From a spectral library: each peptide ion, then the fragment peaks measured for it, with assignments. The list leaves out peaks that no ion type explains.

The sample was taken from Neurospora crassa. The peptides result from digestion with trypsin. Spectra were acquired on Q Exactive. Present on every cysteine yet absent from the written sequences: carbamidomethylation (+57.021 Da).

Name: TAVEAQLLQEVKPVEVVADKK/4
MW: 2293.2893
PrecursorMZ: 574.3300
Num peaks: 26
101.072 34 imm(Q)
102.056 5 imm(E)
129.103 100 y1-H2O
130.086 19 y1-NH3
145.098 54 a2
147.113 18 y1
155.082 5 b2-H2O
173.093 47 b2
272.161 16 b3
275.208 25 y2
300.156 10 internal-AVE
311.138 21 internal-EAQ-H2O
313.187 8 internal-AQL
326.171 10 internal-PVE
329.146 9 internal-EAQ
339.166 4 internal-QEV-H2O
357.176 4 internal-QEV
371.194 13 internal-LQE
425.239 10 internal-PVEV
442.230 5 internal-EAQL
461.272 13 y4
472.241 5 b5
560.339 14 y5
600.297 8 b6
726.409 11 y13-NH3²⁺
984.576 40 y9
Reliability: 99%

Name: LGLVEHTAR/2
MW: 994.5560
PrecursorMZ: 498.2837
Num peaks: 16
102.055 21 imm(E)
110.072 90 imm(H)
112.087 15 imm(R-NH3)
143.118 51 a2
157.109 15 y1-H2O
158.093 17 y1-NH3
171.113 30 b2
175.120 100 y1
284.198 22 b3
347.205 17 y3
356.691 6 y6²⁺
484.264 50 y4
595.292 11 y5-H2O
613.307 64 y5
712.380 33 y6
882.481 23 y8
Reliability: 99%

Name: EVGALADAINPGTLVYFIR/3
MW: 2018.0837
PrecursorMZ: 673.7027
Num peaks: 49
102.056 13 a1
120.081 37 imm(F)
136.076 38 imm(Y)
155.082 27 internal-PG
157.134 30 internal-AL-CO
175.120 58 y1
185.129 32 internal-AL
185.165 19 internal-LV-CO
187.072 18 internal-AD
187.145 13 internal-TL-CO
197.129 13 internal-TL-H2O
200.139 11 internal-IN-CO
201.124 93 a2
211.108 34 b2-H2O
212.103 18 internal-NP
213.160 16 internal-LV
215.139 11 internal-TL
228.135 30 internal-IN
229.118 19 b2
238.119 30 internal-PGT-H2O
242.151 23 internal-GAL
256.129 27 internal-PGT
258.109 30 internal-ADA
268.130 30 b3-H2O
271.177 16 y2-NH3
288.204 12 y2
300.155 27 internal-LAD
325.188 20 internal-INP
339.167 79 b4-H2O
341.218 12 internal-VGAL
357.177 13 b4
369.215 11 internal-PGTL
371.194 21 internal-ALAD
435.274 24 y3
452.251 31 b5-H2O
523.287 14 b6-H2O
524.302 18 y9-H2O²⁺
598.336 100 y4
656.328 11 b7
697.404 80 y5
709.354 14 b8-H2O
727.361 18 b8
810.491 43 y6
911.538 32 y7
968.559 39 y8
1047.600 43 y9-H2O
1065.612 88 y9
1161.645 15 y10-H2O
1179.660 22 y10
Reliability: 99%

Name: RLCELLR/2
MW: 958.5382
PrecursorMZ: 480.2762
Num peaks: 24
102.056 4 imm(E)
112.088 26 imm(R-NH3)
133.044 6 imm(C(cam))
157.109 17 y1-H2O
158.093 34 y1-NH3
175.119 100 y1
253.165 5 b2-NH3
271.177 7 y2-NH3
290.081 4 internal-CE
401.288 17 y3
403.167 6 internal-LCE
430.225 6 b3
471.766 65 p-NH3²⁺
530.328 5 y4
531.272 15 a4
542.239 31 b4-NH3
559.266 63 b4
644.354 19 a5
655.323 21 b5-NH3
672.351 66 b5
690.361 33 y5
757.441 38 a6
785.435 27 b6
803.444 34 y6
Reliability: 99%